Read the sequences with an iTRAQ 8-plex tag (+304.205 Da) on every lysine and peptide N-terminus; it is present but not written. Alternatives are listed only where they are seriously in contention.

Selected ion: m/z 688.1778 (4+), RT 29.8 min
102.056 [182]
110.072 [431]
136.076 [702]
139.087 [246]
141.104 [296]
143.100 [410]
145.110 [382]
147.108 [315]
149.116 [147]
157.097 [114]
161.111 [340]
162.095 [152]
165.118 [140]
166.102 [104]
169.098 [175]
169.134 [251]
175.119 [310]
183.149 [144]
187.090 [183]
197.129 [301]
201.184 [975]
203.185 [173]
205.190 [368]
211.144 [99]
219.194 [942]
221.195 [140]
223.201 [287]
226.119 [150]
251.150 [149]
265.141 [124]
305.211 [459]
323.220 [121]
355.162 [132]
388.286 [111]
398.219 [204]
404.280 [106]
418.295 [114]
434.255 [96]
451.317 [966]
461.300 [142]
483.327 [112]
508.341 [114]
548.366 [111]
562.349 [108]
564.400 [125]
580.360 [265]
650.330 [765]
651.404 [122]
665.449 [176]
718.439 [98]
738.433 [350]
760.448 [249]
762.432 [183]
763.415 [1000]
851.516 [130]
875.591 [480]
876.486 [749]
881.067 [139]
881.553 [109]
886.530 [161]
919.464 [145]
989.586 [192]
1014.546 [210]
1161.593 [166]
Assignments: 451.32 -> y1, 564.40 -> y2, 665.45 -> y3, 875.59 -> y5, 881.07 -> y11++, 650.33 -> b3, 763.42 -> b4, 876.49 -> b5, 989.59 -> b6, 226.12 -> internal PAG, 355.16 -> internal PAGE, 718.44 -> internal GEVK, 886.53 -> internal PAGEVK, 102.06 -> Imm-E, 305.21 -> whole tag
Interpretation: SEEILIPAGEVKPITLK
Conf.: confident, 99%
Modifications: only the fixed ones; Molecular formula: C105[13C]21H217N28[15N]3O35; Calculated monoisotopic mass: 2748.6769 Da; Precursor error: +1.9 ppm; Backbone bonds with an ion: 8 of 16; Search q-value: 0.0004; Order not fixed by the main ion series: S1-E3, P7-K12, P13-I14

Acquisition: The analysed material came from Acanthochromis polyacanthus. Sample details: material: whole brain; time: juvenile, 5 weeks old; extract: protein, tryptic peptides, SCX fractionated; mixed channels: control and elevated CO2 (short-term, long-term, inter-generational) for sensitive and tolerant parental phenotypes. Enzyme: trypsin. These spectra were measured on Q Exactive HF.